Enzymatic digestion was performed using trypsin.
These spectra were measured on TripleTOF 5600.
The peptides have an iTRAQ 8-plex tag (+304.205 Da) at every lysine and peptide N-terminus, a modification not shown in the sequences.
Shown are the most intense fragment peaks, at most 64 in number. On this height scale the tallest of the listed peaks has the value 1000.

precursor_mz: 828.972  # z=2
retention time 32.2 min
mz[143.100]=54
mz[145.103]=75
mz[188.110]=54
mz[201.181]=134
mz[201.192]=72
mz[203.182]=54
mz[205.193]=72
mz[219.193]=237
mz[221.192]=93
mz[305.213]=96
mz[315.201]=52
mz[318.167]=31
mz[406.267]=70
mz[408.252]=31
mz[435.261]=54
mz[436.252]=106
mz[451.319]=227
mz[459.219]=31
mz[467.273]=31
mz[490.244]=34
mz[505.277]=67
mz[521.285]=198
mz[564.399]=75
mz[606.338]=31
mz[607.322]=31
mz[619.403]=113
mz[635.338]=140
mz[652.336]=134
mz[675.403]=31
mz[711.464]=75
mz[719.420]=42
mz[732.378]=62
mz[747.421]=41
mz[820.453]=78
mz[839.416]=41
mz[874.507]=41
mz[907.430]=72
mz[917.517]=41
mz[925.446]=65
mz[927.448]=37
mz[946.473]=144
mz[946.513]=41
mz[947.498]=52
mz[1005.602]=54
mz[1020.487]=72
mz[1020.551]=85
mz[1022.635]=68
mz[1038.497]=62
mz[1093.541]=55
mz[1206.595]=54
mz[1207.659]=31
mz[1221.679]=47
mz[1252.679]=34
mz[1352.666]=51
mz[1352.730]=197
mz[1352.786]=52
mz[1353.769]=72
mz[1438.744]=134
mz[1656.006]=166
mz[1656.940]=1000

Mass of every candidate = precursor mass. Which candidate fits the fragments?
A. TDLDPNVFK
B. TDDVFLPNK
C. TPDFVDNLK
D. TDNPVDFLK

Answer D: TDNPVDFLK. Count of matched b and y ions: 4 for A, 4 for B, 5 for C and 11 for D.

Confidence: 99%
Ion assignments:
451.32 y1
564.40 y2
711.46 y3
1022.64 y6
406.27 b1
521.29 b2
635.34 b3
732.38 b4
946.47 b6
1093.54 b7
1206.60 b8
1005.60 y6-NH3
607.32 a3
820.45 p-NH3^2
1656.94 p
459.22 internal PVDF
305.21 whole tag